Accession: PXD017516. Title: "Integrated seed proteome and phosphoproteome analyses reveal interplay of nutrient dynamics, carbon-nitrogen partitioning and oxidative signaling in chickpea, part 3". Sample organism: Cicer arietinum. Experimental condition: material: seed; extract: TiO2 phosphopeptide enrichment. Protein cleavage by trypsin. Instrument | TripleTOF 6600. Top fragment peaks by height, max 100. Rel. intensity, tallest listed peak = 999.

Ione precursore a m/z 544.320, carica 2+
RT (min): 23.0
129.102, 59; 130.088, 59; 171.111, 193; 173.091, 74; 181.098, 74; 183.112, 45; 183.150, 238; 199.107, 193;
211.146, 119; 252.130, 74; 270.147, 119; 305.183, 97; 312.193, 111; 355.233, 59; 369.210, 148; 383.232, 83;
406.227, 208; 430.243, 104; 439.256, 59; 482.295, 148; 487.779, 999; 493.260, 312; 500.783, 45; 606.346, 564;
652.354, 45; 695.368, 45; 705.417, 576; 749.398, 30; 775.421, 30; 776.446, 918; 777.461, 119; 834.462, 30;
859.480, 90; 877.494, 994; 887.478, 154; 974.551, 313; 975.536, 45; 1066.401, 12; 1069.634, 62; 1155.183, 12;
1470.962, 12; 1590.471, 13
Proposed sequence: LPTAVLSTSAK, probability 99%
PTMs: none | Intensity explained: 90% | Bonds covered: 8 of 10 | Taxon: Cicer arietinum | Neutral mass: 1086.625 Da
Peak labels:
y3 305.183
y4 406.227
y5 493.260
y6 606.346
y7 705.417
y8 776.446
y9 877.494
y9²⁺ 439.256
y10 974.551
y10²⁺ 487.779
b2 211.146
b3 312.193
b4 383.232
b5 482.295
y1-H2O 129.102
y1-NH3 130.088
y9-H2O 859.480
y9-H2O²⁺ 430.243
a2 183.150
a4 355.233
AV internal 171.111
TA internal 173.091
PT-H2O internal 181.098
PT internal 199.107
PTA internal 270.147
PTAV internal 369.210